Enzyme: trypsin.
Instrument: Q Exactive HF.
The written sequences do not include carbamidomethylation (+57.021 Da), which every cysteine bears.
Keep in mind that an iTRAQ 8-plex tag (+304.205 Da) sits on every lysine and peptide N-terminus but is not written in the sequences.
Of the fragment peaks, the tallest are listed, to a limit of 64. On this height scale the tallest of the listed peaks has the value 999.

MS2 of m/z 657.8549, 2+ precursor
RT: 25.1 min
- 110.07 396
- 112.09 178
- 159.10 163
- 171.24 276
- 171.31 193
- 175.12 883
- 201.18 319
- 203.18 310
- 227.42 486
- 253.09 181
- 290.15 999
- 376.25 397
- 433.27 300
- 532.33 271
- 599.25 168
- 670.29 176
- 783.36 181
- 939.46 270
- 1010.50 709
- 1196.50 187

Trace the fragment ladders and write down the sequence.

Precursor neutral mass is 1313.695 Da (m/z 657.8549, charge state 2+).

y ions read from the C-terminal end; the starting point is water plus a proton (19.018):
y1 175.12: +156.10 = R
y2 290.15: +115.03 = perhaps D
y? 599.25: +309.10 = an unresolved gap
y? 670.29: +71.04 = A
y? 783.36: +113.07 = L/I
y? 939.46: +156.10 = a gap, perhaps R, or G + V
MH+ - last y ion: 375.24 = A with the terminal +304.21

b ions read from the N-terminal end; the starting point is a proton (1.007):
b1 376.25: +375.24 = A with the terminal +304.21
b2 433.27: +57.02 = G
b3 532.33: +99.06 = V

The steps fix AGVLA{309.10}{115.03}R, where a mass stands for residues that they leave open. Each L may be isoleucine.

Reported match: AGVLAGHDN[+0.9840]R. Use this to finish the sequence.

309.10: GHD, 309.107 by calculation
115.03: N[+0.9840], 115.027 by calculation
The peptide's calculated mass is 1313.699 Da.

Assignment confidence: 99%
Peak labels:
290.15 → y2
175.12 → y1
376.25 → b1
110.07 → imm(H)
433.27 → b2
532.33 → b3
939.46 → y9
783.36 → y7
112.09 → imm(R-NH3)
670.29 → y6
599.25 → y5